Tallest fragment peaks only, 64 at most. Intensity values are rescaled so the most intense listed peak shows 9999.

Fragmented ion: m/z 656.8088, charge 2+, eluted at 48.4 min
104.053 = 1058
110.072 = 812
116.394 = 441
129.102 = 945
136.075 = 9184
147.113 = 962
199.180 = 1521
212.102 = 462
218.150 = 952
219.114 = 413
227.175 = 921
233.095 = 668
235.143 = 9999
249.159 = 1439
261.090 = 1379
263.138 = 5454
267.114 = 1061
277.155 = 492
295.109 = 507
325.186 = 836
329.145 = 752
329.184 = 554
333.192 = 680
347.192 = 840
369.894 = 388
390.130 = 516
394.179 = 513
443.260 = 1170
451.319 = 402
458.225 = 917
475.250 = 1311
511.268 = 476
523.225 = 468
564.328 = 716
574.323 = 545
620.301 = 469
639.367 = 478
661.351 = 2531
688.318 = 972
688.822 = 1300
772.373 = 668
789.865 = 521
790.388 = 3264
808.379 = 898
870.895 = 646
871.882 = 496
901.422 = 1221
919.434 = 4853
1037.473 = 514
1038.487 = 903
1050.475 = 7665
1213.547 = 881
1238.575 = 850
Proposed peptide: VYMEESVQEAK (99%)
Modifications: none | Monoisotopic mass: 1311.6017 Da | Error: +1.0 ppm | Explained intensity: 75% | Bonds covered: 10 of 10 | Order not fixed by the main ion series: none
Assignments: M immonium at 104.053, y1-H2O at 129.102, Y immonium at 136.075, y1 at 147.113, y2 at 218.150, internal ME-CO at 233.095, a2 at 235.143, internal ME at 261.090, b2 at 263.138, internal YM-CO at 267.114, internal YM at 295.109, internal QEA at 329.145, y3-H2O at 329.184, y3 at 347.192, internal MEE at 390.130, b3 at 394.179, y4-NH3 at 458.225, y4 at 475.250, b4 at 523.225, y5 at 574.323, y6 at 661.351, y7 at 790.388, y8-H2O at 901.422, y8 at 919.434, y9 at 1050.475, y10 at 1213.547

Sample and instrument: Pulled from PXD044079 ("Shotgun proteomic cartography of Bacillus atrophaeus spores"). Material from Bacillus atrophaeus ATCC 9372 was analysed. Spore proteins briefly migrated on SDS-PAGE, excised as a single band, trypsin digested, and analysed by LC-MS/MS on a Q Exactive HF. Experimental condition: strain: ATCC 9372; material: spores; extract: SDS-PAGE single band, trypsin digest. The digesting enzyme was trypsin. Spectrometer: Q Exactive HF.